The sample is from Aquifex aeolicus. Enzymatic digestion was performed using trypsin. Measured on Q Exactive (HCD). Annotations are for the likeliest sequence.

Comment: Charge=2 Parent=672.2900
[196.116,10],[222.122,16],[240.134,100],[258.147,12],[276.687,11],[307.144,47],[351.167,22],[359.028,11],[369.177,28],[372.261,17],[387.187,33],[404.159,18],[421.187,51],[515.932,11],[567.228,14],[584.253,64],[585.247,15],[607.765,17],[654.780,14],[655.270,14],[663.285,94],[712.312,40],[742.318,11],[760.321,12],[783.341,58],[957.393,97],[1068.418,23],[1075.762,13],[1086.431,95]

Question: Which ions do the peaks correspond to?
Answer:
240.13 → b(2)-H2O
957.39 → y(7)
1086.43 → y(8)
663.29 → precursor-H2O 2+
584.25 → y(4)
783.34 → y(6)
421.19 → y(3)
307.14 → y(2)
712.31 → y(5)
387.19 → b(3)
369.18 → b(3)-H2O
1068.42 → y(8)-H2O
404.16 → y(3)-NH3
607.77 → y(9) 2+
567.23 → y(4)-NH3
760.32 → b(6)
258.15 → b(2)
742.32 → b(6)-H2O

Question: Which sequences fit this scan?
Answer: EKEC[+71.0371]AQYNC[+57.0215]K
Reliability: good, 90%

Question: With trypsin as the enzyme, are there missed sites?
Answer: The enzyme failed to cut after K2, giving a count of 1.

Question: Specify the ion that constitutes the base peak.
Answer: The ion at m/z 240.134 is b(2)-H2O, corresponding to the first 2 residues (EK), charge 1+ after loss of water.